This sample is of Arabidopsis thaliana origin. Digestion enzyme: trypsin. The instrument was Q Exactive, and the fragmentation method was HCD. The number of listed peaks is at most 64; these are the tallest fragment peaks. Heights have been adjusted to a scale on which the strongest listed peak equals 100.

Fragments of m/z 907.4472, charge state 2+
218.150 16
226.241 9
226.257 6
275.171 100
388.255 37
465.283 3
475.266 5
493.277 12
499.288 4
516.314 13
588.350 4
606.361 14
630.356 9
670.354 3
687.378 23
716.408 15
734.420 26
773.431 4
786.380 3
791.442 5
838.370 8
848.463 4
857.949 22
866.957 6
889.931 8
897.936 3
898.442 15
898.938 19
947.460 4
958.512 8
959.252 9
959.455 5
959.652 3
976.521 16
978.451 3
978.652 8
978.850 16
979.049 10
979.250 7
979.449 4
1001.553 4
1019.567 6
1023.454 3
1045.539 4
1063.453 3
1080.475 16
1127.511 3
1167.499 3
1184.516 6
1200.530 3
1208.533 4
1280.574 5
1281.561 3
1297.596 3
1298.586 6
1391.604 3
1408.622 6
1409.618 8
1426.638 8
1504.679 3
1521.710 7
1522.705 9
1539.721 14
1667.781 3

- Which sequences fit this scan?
  EILHIQGGQC[Trioxidation]GNQIGAK (90%)

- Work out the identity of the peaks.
  y2 (218.15), y3 (275.17), y4 (388.26), a4 (465.28), b4-H2O (475.27), b4 (493.28), y5-NH3 (499.29), y5 (516.31), b5-H2O (588.35), b5 (606.36), y6 (630.36), y7-NH3 (670.35), y7 (687.38), b6-H2O (716.41), b6 (734.42), b7-H2O (773.43), y15++ (786.38), b7 (791.44), y8 (838.37), b8 (848.46), prec-H2O++ (898.44), prec-NH3++ (898.94), b9-H2O (958.51), b9 (976.52), y10 (1023.45), y11-NH3 (1063.45), y11 (1080.48), b10 (1127.51), b11-NH3 (1167.50), y12 (1208.53), b12-H2O (1280.57), b12-NH3 (1281.56), b12 (1298.59), b13-H2O (1408.62), b13-NH3 (1409.62), b13 (1426.64), b14-H2O (1521.71), b14-NH3 (1522.71), b14 (1539.72), b16 (1667.78)

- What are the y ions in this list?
  y2, y3, y4, y5, y6, y7, y8, y10, y11, y12 and y15.

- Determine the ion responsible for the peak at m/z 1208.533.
  The signal at m/z 1208.533 is annotated y12: the last 12 residues (QGGQCGNQIGAK), charge 1+.